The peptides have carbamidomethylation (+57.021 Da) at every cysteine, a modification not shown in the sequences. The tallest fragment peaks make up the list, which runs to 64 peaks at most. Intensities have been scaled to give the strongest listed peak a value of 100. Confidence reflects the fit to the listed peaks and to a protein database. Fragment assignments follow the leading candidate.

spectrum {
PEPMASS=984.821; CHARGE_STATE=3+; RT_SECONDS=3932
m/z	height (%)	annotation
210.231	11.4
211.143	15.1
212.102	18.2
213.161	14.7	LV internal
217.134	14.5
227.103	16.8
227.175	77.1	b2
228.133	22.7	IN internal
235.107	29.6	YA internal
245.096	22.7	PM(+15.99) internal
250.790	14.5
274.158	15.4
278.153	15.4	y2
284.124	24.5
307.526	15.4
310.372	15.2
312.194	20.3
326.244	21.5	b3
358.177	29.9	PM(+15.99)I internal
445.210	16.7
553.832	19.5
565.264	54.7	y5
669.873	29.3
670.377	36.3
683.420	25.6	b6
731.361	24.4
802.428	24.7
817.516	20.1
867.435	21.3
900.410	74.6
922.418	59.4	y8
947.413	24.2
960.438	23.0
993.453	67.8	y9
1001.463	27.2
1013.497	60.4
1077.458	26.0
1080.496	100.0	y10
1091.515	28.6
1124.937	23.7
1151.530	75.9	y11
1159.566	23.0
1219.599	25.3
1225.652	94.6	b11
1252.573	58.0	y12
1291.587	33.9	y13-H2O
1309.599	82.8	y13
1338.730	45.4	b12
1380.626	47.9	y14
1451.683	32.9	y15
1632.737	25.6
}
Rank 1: ILVPM(+15.99)INEGIEIYAAGTASAEDIDTAMK - confident
Molecular formula: C128H210N30O45S2; Calculated mass: 2951.4508 Da; Cleavages seen: 15 of 27; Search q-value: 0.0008; Residues whose order the peaks leave open: P4-I6, N7-E11, E21-I23, D24-A26, M27-K28

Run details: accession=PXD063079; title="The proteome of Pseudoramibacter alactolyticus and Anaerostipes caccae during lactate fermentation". Organisms in this study: Anaerostipes caccae and Pseudoramibacter alactolyticus. Experimental condition: material: cells; time: mid-exponential phase. Protease: trypsin. Which instrument and fragmentation? Q Exactive and HCD.